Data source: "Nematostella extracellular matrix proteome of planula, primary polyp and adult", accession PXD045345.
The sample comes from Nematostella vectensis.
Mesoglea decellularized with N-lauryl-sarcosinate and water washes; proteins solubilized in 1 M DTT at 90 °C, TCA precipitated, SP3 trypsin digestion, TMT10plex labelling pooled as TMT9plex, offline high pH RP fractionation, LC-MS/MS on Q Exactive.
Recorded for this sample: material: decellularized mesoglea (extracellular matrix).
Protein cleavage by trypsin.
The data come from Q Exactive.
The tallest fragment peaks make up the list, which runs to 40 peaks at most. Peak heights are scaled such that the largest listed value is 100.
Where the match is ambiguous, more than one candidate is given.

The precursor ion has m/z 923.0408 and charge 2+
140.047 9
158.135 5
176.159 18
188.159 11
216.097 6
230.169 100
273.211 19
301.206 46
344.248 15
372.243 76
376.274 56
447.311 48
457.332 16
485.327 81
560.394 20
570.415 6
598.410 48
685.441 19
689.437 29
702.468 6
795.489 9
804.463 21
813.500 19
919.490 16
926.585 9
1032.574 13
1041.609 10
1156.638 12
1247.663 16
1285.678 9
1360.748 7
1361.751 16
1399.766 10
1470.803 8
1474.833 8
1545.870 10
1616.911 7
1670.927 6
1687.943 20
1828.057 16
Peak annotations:
- 376.27: y1+ +K(+229.16)
- 447.31: y2+ +A
- 560.39: y3+ +I
- 689.44: y4+ +E
- 804.46: y5+ +D
- 919.49: y6+ +D
- 1032.57: y7+ +I
- 1247.66: y9+ +SQ
- 1360.75: y10+ +L
- 301.21: b1+ +(+229.16)-A
- 372.24: b2+ +A
- 485.33: b3+ +L
- 598.41: b4+ +L
- 685.44: b5+ +S
- 813.50: b6+ +Q
- 926.59: b7+ +I
- 1041.61: b8+ +D
- 1156.64: b9+ +D
- 1285.68: b10+ +E
- 795.49: b6-H2O+
- 273.21: a1+
- 344.25: a2+
- 457.33: a3+
- 570.42: a4+
- 216.10: internal SQ
- 230.17: tag ion
Best candidate: (+229.16)-AALLSQIDDEIAK(+229.16) (prob. 99%)
Molecular formula: C76[13C]8H143N17[15N]2O26 | Theoretical neutral mass: 1844.0661 Da | Bonds covered: 12 of 12 | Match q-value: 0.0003 | Protein: TOG domain-containing protein (NEMVEDRAFT_v1g183698, A7RZB8) | Protein's organism: Nematostella vectensis | Precursor neutral mass: 1844.067 Da | Order taken from the database: none